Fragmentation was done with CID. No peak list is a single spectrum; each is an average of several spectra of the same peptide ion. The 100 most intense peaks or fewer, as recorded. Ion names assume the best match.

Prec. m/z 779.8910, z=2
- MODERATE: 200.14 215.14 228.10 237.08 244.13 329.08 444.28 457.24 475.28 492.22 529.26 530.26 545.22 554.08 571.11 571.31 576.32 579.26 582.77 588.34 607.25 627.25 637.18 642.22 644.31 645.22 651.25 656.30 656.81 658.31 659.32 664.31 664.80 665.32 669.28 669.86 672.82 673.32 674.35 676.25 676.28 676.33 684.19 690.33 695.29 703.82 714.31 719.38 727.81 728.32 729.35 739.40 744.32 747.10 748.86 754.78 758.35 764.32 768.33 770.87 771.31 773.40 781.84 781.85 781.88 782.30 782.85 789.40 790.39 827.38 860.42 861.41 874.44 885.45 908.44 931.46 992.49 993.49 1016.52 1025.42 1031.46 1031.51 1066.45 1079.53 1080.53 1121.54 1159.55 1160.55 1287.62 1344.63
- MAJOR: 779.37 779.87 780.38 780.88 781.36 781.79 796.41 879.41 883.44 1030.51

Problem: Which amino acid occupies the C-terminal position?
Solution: K = lysine.

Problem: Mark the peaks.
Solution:
mz,ion
215.14,b2
475.28,y4
529.26,b5
530.26,b5 13C
576.32,y5
644.31,y11^2
658.31,b6-H2O
664.31,y12-NH3^2
672.82,y12^2
673.32,y12^2 13C
676.33,b6
729.35,y13^2
739.40,y6
770.87,precursor-H2O^2
779.87,precursor^2
780.38,precursor^2 13C
780.88,precursor^2 13C2
796.41,y7
883.44,y8
1030.51,y9
1031.51,y9 13C
1066.45,b10-H2O
1159.55,y10
1160.55,y10 13C
1287.62,y11
1344.63,y12

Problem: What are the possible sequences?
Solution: TLGQEFSGYTTQVK
Estimated confidence: 0.99

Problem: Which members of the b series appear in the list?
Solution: b2, b5 and b6.

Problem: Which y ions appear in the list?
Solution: y4, y5, y6, y7, y8, y9, y10, y11, y12 and y13.

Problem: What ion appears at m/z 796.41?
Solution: Identity of m/z 796.41: y7 - the last 7 residues (GYTTQVK), charge 1+.